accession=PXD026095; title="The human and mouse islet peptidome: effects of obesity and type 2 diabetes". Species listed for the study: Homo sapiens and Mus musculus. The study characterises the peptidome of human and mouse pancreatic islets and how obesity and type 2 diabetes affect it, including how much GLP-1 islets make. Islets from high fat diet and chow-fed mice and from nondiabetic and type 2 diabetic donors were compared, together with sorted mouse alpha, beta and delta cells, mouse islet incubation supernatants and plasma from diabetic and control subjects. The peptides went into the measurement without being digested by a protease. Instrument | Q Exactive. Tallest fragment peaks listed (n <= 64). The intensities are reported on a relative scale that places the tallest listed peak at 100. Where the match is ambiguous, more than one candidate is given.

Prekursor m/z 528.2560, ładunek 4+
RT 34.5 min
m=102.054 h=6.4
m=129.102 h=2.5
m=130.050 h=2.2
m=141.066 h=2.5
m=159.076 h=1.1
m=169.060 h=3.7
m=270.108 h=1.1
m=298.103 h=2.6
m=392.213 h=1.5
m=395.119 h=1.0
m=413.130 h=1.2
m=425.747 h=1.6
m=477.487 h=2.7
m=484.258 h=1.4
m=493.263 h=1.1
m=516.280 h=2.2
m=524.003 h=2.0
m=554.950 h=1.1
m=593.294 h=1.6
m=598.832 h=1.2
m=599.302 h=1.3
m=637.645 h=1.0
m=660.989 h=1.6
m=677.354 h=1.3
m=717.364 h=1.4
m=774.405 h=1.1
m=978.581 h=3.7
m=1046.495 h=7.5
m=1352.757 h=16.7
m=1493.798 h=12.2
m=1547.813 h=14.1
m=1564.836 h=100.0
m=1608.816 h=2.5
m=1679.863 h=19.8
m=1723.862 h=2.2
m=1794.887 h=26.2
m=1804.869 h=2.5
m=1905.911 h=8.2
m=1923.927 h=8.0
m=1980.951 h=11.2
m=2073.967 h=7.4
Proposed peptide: EGEDDPDRSMKLSFRTRA, 99%
Molecular formula: C86H140N28O32S
Theoretical neutral mass: 2108.9909 Da
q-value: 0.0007
Source protein: Chromogranin-A (Chga, P26339)
Precursor neutral mass: 2108.995 Da
Explained peaks: 425.747 = y(7)(2+); 978.581 = y(8); 598.832 = y(10)(2+); 1352.757 = y(11); 1564.836 = y(13); 1679.863 = y(14); 1794.887 = y(15); 1923.927 = y(16); 1980.951 = y(17); 660.989 = y(17)(3+); 1547.813 = y(13)-NH3; 774.405 = y(13)-NH3(2+); 1905.911 = y(16)-H2O; 169.060 = b(2)-H2O; 298.103 = b(3)-H2O; 413.130 = b(4)-H2O; 102.054 = a(1); 159.076 = a(2); 524.003 = precursor-NH3(4+)